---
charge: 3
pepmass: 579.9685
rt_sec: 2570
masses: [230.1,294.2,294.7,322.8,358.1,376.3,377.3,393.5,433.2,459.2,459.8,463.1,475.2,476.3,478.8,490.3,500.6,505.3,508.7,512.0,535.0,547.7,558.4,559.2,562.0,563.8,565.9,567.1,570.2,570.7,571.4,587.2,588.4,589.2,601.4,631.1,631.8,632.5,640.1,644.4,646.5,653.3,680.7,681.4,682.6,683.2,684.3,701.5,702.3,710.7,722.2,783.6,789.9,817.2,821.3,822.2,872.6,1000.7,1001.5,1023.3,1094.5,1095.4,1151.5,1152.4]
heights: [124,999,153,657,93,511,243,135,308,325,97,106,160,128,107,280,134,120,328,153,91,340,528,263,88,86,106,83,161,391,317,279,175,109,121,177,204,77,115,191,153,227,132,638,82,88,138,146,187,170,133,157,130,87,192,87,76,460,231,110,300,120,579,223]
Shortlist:
  FGISEGMVMAAGPGGK[+229.1629]: 0.99
Formula: C73[13C]4H125N18[15N]O22S2
Calculated monoisotopic mass: 1736.8793 Da
Precursor error: +2.5 ppm
Intensity explained: 43%
Cleavages seen: 7 of 15
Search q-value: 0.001
Protein match: Methionine--tRNA ligase (metG, Q8X7E7)
Location: 644-659
Species: Escherichia coli
Interpreted peaks:
ion	m/z
y_4^2	294.2
y_5^2	322.8
y_1	376.3
y_2	433.2
y_8^2	459.2
y_3	490.3
y_9^2	508.7
b_11^2	547.7
y_4	587.2
y_5	644.4
b_14^2	653.3
b_8	821.3
b_8+i	822.2
b_11	1094.5
b_11+i	1095.4
b_12	1151.5
b_12+i	1152.4

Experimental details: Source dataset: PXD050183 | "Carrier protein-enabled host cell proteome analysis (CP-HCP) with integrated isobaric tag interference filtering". The sample was sourced from Escherichia coli. Conditions of this sample: strain: DH5-alpha; material: cell lysate digest; medium: LB broth. Digestion enzyme: trypsin. Instrument used: Orbitrap Fusion. Fragmentation used: CID. MS2 resolution: low (0.5 m/z tolerance).